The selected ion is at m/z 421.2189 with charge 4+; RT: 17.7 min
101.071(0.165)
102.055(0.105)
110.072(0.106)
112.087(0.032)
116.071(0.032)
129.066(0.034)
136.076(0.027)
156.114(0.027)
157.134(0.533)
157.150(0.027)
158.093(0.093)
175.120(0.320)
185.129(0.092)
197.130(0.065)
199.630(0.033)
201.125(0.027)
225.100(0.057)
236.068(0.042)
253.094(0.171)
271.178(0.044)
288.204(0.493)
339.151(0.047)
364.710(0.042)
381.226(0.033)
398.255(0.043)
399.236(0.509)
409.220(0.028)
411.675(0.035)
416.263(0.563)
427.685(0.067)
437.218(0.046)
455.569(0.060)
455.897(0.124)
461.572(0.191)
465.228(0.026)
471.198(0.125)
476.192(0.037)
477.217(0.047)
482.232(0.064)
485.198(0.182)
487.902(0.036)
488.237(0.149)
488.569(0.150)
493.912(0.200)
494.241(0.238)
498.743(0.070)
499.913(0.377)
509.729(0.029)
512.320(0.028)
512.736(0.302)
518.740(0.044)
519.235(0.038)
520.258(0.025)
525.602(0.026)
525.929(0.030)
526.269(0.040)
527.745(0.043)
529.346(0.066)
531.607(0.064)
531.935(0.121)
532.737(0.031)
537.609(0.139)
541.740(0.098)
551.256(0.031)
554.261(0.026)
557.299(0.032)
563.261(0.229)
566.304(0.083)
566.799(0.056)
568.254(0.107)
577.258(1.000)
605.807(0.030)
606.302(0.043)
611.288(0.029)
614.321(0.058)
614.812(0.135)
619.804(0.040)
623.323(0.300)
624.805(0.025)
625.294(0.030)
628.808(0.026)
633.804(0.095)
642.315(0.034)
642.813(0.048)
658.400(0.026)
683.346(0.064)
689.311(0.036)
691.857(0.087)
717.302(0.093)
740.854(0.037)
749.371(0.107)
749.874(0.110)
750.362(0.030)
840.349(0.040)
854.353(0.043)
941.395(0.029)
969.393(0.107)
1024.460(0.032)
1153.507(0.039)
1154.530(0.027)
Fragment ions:
101.071 immonium Q
102.055 immonium E
110.072 immonium H
112.087 immonium R-NH3
157.134 a2+
158.093 y1-NH3+
175.120 y1+
185.129 b2+
225.100 internal DH-CO
253.094 internal DH
271.178 y2-NH3+
288.204 y2+
398.255 y3-H2O+
399.236 y3-NH3+
409.220 a4+
416.263 y3+
437.218 b4+
461.572 y11+++
499.913 y12+++
512.320 y4-NH3+
512.736 b9++
529.346 y4+
537.609 y13+++
551.256 b5+
557.299 y9-H2O++
566.304 y9++
568.254 b10-H2O++
577.258 b10++
614.321 y10-H2O++
614.812 y10-NH3++
623.323 y10++
625.294 b11-NH3++
633.804 b11++
683.346 y11-NH3++
689.311 b12-NH3++
691.857 y11++
740.854 y12-NH3++
749.371 y12++
749.874 y12++ isotope
1024.460 b9+
1153.507 b10+
Hits:
1. AIDHNMRGEELQIR | 99%
Molecular formula: C69H116N24O23S | Precursor error: +5.9 ppm | Observed mass: 1680.846 Da | Order not fixed by the main ion series: M6-E9

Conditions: organism=Desulfofundulus sp. TPOSR. The protease here was trypsin. Fragmentation: HCD; instrument: Orbitrap Exploris 480.